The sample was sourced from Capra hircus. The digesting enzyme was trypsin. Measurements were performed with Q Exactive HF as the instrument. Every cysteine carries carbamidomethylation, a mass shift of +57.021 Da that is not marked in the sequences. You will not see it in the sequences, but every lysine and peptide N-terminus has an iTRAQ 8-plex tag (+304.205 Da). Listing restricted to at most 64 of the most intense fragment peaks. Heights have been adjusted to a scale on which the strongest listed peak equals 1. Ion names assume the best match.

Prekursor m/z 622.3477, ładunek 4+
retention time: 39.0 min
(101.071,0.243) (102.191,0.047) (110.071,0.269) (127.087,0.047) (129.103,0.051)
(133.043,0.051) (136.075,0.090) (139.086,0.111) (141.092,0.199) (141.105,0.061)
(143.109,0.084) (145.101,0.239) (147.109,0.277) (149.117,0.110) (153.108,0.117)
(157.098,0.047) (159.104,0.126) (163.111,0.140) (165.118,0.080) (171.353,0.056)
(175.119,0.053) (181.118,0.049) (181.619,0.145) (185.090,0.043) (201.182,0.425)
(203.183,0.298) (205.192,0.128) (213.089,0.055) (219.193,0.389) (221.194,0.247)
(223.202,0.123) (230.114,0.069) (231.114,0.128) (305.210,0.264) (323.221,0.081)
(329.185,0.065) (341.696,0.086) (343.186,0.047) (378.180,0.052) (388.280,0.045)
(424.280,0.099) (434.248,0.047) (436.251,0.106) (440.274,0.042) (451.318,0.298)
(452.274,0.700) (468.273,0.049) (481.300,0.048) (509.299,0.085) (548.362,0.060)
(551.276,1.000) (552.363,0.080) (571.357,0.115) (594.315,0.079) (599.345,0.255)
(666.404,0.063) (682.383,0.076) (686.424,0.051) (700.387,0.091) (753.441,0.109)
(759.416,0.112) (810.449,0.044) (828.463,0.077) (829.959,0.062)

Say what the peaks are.
m/z 451.318: y1
m/z 552.363: y2
m/z 666.404: y3
m/z 753.441: y4
m/z 829.959: y9++
m/z 452.274: b1
m/z 599.345: b2
m/z 700.387: b3
m/z 828.463: b4
m/z 682.383: b3-H2O
m/z 810.449: b4-H2O
m/z 424.280: a1
m/z 571.357: a2
m/z 101.071: imm(Q)
m/z 305.210: tag ion

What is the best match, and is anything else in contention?
FFTQPDKNFSNTK
Match confidence: 99%

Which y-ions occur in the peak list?
y1, y2, y3, y4 and y9.

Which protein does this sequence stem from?
PDS5 cohesin associated factor B (PDS5B, A0A452DTN3), residues 1097 to 1109.

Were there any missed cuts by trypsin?
Uncut after K7; total 1.

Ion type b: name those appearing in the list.
b1, b2, b3 and b4.